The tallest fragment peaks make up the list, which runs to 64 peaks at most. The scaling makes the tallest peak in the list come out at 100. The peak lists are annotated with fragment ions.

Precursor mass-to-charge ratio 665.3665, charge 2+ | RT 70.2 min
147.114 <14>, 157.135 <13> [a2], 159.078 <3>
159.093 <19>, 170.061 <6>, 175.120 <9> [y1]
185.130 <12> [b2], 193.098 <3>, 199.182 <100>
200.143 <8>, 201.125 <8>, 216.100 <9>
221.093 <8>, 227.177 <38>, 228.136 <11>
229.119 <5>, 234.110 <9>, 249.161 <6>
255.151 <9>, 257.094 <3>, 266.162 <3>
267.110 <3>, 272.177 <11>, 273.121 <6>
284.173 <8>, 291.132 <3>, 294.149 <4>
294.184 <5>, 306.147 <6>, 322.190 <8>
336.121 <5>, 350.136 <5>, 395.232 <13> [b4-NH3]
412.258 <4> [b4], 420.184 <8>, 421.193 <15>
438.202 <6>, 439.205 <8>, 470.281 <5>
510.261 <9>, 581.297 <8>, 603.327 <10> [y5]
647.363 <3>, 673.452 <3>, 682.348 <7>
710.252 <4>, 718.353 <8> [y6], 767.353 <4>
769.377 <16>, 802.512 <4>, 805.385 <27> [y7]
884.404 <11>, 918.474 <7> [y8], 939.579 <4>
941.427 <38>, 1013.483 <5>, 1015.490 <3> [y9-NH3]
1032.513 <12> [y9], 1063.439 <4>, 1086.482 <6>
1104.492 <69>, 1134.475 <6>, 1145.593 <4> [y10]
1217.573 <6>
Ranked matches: {"AIINISDNTNVR": "near certain"}
Modified residues: none; Molecular formula: C55H96N18O20; Theoretical neutral mass: 1328.7048 Da; Precursor mass error: +10.2 ppm; Backbone bonds with an ion: 7 of 11; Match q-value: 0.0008; Protein: 30K protein 24 (101735775, H9B457); Location: 119-130; Organism: Bombyx mori; Order taken from the database: A1-I2, N8-V11
Probable second peptide in the scan: IIYGDSTADTFK, charge 2, m/z 665.83; its peaks: y1 147.11, b2 227.18, y2 294.18, y4 510.26, y5 581.30, y6 682.35, y7 769.38, y8 884.40, y9 941.43, y10 1104.49, y11 1217.57

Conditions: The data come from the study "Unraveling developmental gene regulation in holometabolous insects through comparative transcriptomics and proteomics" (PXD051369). Organism of origin: Bombyx mori. Experimental condition: material: whole animal; time: egg, freshly laid (white); stage: egg. The proteins underwent trypsin digestion. Tandem mass spectra were obtained on Orbitrap Exploris 480 by means of HCD fragmentation.